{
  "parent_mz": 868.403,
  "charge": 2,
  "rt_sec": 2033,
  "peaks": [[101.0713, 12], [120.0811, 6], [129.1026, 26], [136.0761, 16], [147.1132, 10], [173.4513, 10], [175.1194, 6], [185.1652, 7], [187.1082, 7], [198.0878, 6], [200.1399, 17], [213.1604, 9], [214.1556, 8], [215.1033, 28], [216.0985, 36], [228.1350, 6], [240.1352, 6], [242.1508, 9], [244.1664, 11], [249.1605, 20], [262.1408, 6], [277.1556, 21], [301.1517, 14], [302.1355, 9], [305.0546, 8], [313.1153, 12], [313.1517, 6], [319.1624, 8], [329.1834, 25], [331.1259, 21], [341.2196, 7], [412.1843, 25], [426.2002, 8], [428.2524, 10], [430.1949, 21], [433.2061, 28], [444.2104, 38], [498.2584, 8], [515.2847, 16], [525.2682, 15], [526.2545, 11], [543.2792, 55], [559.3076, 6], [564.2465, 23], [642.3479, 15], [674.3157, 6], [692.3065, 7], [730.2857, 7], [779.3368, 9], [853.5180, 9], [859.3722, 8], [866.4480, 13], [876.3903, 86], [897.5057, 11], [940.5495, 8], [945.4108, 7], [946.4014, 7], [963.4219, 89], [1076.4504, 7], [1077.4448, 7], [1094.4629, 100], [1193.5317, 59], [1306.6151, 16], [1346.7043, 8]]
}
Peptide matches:
1) VDSQLVMSPSQMGNDK (firm, 99%)
Molecular formula: C70H118N20O27S2 | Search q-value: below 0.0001
Peaks accounted for: 101.0713 -> immonium Q, 129.1026 -> y1-H2O, 147.1132 -> y1, 185.1652 -> LV-CO internal, 187.1082 -> a2, 198.0878 -> SQ-H2O internal, 213.1604 -> LV internal, 214.1556 -> QL-CO internal, 215.1033 -> b2, 216.0985 -> SQ internal, 242.1508 -> QL internal, 262.1408 -> y2, 302.1355 -> b3, 313.1153 -> DSQ-H2O internal, 313.1517 -> PSQ internal, 329.1834 -> SQL internal, 331.1259 -> DSQ internal, 341.2196 -> QLV internal, 412.1843 -> b4-H2O, 428.2524 -> SQLV internal, 430.1949 -> b4, 433.2061 -> y4, 444.2104 -> DSQL internal, 515.2847 -> a5, 525.2682 -> b5-H2O, 526.2545 -> b5-NH3, 543.2792 -> b5, 564.2465 -> y5, 642.3479 -> b6, 692.3065 -> y6, 779.3368 -> y7, 859.3722 -> y8-NH3, 876.3903 -> y8, 945.4108 -> y9-H2O, 946.4014 -> y9-NH3, 963.4219 -> y9, 1076.4504 -> y10-H2O, 1077.4448 -> y10-NH3, 1094.4629 -> y10, 1193.5317 -> y11, 1306.6151 -> y12

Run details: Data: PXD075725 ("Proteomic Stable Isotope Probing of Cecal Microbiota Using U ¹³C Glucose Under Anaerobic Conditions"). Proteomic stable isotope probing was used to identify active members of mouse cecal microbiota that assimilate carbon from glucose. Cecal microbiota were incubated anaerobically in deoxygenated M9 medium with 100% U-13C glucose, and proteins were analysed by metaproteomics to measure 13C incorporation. For digestion, trypsin was used. Data were collected with HCD fragmentation on Orbitrap Fusion Lumos.